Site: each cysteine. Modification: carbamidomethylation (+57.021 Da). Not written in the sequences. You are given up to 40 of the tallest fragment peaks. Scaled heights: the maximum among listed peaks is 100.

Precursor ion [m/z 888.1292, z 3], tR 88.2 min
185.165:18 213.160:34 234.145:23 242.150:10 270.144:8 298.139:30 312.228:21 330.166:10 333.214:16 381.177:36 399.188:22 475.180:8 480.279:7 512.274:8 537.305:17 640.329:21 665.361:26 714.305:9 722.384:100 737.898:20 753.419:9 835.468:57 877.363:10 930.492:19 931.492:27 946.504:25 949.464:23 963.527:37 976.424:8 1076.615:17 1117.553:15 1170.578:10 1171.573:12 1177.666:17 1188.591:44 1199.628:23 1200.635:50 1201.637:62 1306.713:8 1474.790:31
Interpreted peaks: 234.145 -> y2, 333.214 -> y3, 480.279 -> y4, 537.305 -> y5, 665.361 -> y7, 722.384 -> y8, 835.468 -> y9, 963.527 -> y10, 1076.615 -> y11, 1177.666 -> y12, 1306.713 -> y13, 1474.790 -> y15, 737.898 -> y15++, 213.160 -> b2, 312.228 -> b3, 949.464 -> b9, 1117.553 -> b11, 1188.591 -> b12, 946.504 -> y10-NH3, 1170.578 -> b12-H2O, 1171.573 -> b12-NH3, 185.165 -> a2, 242.150 -> int LQ, 298.139 -> int PAE, 399.188 -> int PAET, 512.274 -> int PAETL, 640.329 -> int PAETLQ
Call: IVVYSGTNDPAAPAETLQLGGAGFVSK
Confidence in the match: confident, 99%
Other contenders: none in contention
Modifications: none; Formula: C119H188N30O39; Share of listed intensity explained: 71%; Bond coverage: 16 of 26; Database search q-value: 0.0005

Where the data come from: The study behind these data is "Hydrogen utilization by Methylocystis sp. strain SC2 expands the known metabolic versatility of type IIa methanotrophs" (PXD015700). In terms of species, the sample is from Methylocystis hydrogenophila. Sample details: strain: SC2; material: cells. The peptides result from digestion with trypsin. Spectra from Q Exactive.